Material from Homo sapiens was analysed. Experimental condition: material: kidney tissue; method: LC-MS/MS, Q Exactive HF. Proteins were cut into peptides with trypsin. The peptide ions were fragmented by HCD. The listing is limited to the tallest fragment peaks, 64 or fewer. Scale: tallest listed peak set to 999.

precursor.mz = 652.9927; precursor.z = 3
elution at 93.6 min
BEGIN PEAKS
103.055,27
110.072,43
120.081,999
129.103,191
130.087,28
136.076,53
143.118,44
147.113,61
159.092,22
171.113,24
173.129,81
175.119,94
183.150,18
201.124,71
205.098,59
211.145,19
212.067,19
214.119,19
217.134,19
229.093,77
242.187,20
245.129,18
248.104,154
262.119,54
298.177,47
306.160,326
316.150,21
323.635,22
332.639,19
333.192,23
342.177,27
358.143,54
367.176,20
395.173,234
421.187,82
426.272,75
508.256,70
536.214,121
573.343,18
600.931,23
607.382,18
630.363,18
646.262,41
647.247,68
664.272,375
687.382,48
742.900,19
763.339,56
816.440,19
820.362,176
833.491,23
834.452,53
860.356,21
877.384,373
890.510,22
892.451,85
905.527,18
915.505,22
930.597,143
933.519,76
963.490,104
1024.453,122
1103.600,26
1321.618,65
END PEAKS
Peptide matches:
- (carb)-GFFIKPTVFGGVQDDMR, 0.99
Mods: carbamylation on the N-terminus | Formula: C89H133N23O25S | Precursor error: -0.0 ppm | Intensity explained: 76% | Cleavages seen: 14 of 16 | Protein match: Aldehyde dehydrogenase X, mitochondrial (ALDH1B1, P30837) | Residues: 395-411 | Organism: Homo sapiens | Measured neutral mass: 1955.956 Da | Stretches of unproven order: G1-F2, P6-T7
Peak annotations: 120.081 -> F immonium, 173.129 -> int TV-CO, 175.119 -> y_1, 201.124 -> int TV, 205.098 -> int FG, 214.119 -> int GGV, 242.187 -> int IK, 248.104 -> b_2, 262.119 -> int FGG, 298.177 -> int PTV, 306.160 -> y_2, 323.635 -> y_5-H2O(2+), 332.639 -> y_5(2+), 342.177 -> int GGVQ, 367.176 -> a_3, 395.173 -> b_3, 421.187 -> y_3, 426.272 -> int KPTV, 508.256 -> b_4, 536.214 -> y_4, 646.262 -> y_5-H2O, 647.247 -> y_5-NH3, 664.272 -> y_5, 763.339 -> y_6, 816.440 -> b_7-H2O, 820.362 -> y_7, 834.452 -> b_7, 860.356 -> y_8-NH3, 877.384 -> y_8, 905.527 -> a_8, 915.505 -> b_8-H2O, 933.519 -> b_8, 1024.453 -> y_9, 1321.618 -> y_12